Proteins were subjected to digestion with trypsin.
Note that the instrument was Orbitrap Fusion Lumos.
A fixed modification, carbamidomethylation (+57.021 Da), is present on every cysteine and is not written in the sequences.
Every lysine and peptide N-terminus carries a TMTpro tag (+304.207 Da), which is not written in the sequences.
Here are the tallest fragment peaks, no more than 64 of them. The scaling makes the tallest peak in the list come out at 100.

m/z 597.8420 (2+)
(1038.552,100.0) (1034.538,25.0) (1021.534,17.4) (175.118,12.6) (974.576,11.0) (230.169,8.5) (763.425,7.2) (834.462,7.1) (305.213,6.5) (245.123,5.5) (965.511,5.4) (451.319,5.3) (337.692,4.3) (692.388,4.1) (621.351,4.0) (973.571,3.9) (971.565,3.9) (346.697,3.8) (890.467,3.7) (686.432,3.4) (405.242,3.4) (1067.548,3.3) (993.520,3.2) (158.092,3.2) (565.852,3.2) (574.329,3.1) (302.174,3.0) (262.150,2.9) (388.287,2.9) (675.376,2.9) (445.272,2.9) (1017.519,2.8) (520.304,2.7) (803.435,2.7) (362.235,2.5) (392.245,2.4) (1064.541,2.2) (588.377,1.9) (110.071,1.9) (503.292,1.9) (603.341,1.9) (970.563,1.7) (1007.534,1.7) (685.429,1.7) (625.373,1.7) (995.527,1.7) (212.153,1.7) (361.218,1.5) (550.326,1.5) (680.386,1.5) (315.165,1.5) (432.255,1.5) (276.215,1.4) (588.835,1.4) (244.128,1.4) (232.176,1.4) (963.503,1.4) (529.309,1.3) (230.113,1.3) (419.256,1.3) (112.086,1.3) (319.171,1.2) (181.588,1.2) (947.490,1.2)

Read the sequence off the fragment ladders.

With a charge of 2+, the precursor at m/z 597.8420 amounts to 1193.669 Da as a neutral molecule.

Reading from the C-terminal end, the y series starts at water plus a proton (19.018):
y1 175.118: +156.100 = R
y2 262.150: +87.032 = S
y3 361.218: +99.068 = V
y4 432.255: +71.037 = A
y5 503.292: +71.037 = A
y6 574.329: +71.037 = A
y7 675.376: +101.047 = T
y8 803.435: +128.059 = Q
Step from the final y ion to the whole peptide (MH+): 391.24 = S with the terminal +304.21

The b-ion series, read from the N-terminus, with a start of 1.007 (one proton):
b1 392.245: +391.238 = S with the terminal +304.21
b2 520.304: +128.059 = Q
b3 621.351: +101.047 = T
b4 692.388: +71.037 = A
b5 763.425: +71.037 = A
b6 834.462: +71.037 = A
End of the b ladder to MH+ - H2O: 342.20 = unidentified residues

Calculated mass 1193.669 Da; matched peptide SQTAAAVSR.

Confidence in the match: confident, 99%
Ions assigned: 112.086: imm(R-NH3) | 158.092: y_1-NH3+ | 175.118: y_1+ | 244.128: int. TAA | 245.123: y_2-NH3+ | 262.150: y_2+ | 305.213: intact tag | 315.165: int. TAAA | 361.218: y_3+ | 392.245: b_1+ | 432.255: y_4+ | 503.292: y_5+ | 520.304: b_2+ | 574.329: y_6+ | 588.835: p-H2O++ | 603.341: b_3-H2O+ | 621.351: b_3+ | 675.376: y_7+ | 692.388: b_4+ | 763.425: b_5+ | 803.435: y_8+ | 834.462: b_6+